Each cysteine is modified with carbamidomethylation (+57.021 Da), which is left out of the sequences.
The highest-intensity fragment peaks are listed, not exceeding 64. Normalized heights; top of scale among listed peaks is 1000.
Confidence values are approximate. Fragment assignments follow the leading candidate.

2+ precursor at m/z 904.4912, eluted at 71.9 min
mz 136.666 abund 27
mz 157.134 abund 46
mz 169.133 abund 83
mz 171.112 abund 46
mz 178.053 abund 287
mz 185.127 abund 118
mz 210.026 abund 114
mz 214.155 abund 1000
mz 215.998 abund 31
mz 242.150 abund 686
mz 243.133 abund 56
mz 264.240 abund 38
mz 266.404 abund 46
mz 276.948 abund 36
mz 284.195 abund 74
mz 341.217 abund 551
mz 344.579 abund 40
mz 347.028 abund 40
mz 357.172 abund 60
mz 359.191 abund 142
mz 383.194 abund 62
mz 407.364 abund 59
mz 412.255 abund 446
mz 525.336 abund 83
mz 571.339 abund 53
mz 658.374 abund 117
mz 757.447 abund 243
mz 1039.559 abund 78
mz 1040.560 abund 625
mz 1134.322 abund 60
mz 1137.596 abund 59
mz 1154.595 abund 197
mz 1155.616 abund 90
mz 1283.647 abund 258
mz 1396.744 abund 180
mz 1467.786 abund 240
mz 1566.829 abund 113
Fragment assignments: none
Putative IDs: none found
Measured neutral mass: 1806.968 Da

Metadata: Sample origin: Homo sapiens. Sample conditions: strain: HEK293; material: cells; extract: streptavidin pulldown; silac mix: light naive cells vs heavy SBP-tagged eIF4A1-expressing cells. Proteolytic enzyme: trypsin. Instrument = Q Exactive.